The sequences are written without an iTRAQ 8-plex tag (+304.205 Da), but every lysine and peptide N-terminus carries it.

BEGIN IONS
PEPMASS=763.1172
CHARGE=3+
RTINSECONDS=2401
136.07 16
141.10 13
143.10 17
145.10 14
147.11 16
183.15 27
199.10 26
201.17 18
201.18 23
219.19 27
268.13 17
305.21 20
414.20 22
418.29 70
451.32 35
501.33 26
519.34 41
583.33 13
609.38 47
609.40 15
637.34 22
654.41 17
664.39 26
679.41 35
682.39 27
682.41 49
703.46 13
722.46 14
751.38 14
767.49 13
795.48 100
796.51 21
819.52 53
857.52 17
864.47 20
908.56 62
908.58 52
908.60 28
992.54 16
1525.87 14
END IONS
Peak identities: imm. Y at 136.07, internal PT at 199.10, intact tag at 305.21, internal PTSQ at 414.20, b1 at 418.29, y1 at 451.32, b2-H2O at 501.33, b2 at 519.34, y3 at 609.38, a3 at 654.41, b3-H2O at 664.39, b3 at 682.41, y4 at 722.46, a4 at 767.49, b4 at 795.48, y5 at 819.52, b5 at 908.58
Potential peptides:
* ITYIIPTSQFPLGTK: 0.99
Elemental formula: C94[13C]14H175N23[15N]2O28; Monoisotopic mass: 2286.3449 Da; From protein: Uncharacterized protein (TEU_04040, A0A097QSX9); Residues: 209-223; Protein's organism: Thermococcus eurythermalis; Observed mass: 2286.330 Da

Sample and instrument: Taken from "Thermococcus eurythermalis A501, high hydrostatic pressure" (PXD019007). The sample is from Thermococcus eurythermalis. Quantitative proteomics of the hyperthermophilic, piezophilic archaeon Thermococcus eurythermalis A501 under extreme stresses, here high hydrostatic pressure. Cells grown at 40 MPa (at 85°C and 95°C) were compared with the optimal condition (85°C, pH 7, 2.3% NaCl, 10 MPa), using quadruplicate cultures and 8-plex iTRAQ labelling. Conditions of this sample: strain: A501; material: cells; medium: Thermococcales rich medium; genome: CP008887-CP008888. The protease used was trypsin. The data come from TripleTOF 5600.